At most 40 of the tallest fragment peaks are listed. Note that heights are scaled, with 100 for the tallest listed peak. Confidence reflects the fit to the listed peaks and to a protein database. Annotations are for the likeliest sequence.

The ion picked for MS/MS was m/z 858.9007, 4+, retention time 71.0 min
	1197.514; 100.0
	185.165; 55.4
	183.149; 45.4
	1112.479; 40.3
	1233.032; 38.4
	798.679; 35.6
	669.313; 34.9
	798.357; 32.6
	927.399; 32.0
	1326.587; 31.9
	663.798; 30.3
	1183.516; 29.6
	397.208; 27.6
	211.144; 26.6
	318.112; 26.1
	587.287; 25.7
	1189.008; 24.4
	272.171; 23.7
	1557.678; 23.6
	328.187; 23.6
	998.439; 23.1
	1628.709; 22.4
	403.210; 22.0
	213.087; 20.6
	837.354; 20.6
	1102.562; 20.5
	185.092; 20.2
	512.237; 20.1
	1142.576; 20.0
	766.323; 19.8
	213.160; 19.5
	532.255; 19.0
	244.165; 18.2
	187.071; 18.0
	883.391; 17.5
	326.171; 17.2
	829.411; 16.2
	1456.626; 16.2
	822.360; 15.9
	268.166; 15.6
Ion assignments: 272.17 = y2; 403.21 = y3; 532.26 = y4; 669.31 = y5; 798.36 = y6; 927.40 = y7; 998.44 = y8; 1112.48 = y9; 1183.52 = y10; 1456.63 = y12; 1557.68 = y13; 1628.71 = y14; 883.39 = y15++; 766.32 = y19+++; 1197.51 = y20++; 798.68 = y20+++; 1233.03 = y21++; 822.36 = y21+++; 213.16 = b2; 328.19 = b3; 1189.01 = y20-NH3++; 185.17 = a2; 183.15 = internal-PL-CO; 185.09 = internal-PS; 187.07 = internal-GE; 211.14 = internal-PL; 213.09 = internal-DP; 268.17 = internal-PLG; 318.11 = internal-GEM; 326.17 = internal-DPL; 397.21 = internal-PLGE
Matches:
1. LVDPLGEMLAPSWEEHATC[+57.0215]LANAEEHEMPR (confidence 99%)
PTMs: carbamidomethylation on C19 | Explained intensity: 81% | Bonds covered: 18 of 29 | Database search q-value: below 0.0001 | Source protein: Phosphoacetylglucosamine mutase (PGM3, A0A6J2DR75) | Location: 75-104 | Taxon: Zalophus californianus | Observed mass: 3431.574 Da | Order not fixed by the main ion series: L1-V2, P4-L9, S12-E15, C19-L20, P29-R30

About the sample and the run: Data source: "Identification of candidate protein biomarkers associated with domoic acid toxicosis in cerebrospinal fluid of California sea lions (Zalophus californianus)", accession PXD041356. The sample under study is from Zalophus californianus. Digestion of the proteins employed trypsin. Note that the instrument was Orbitrap Fusion Lumos.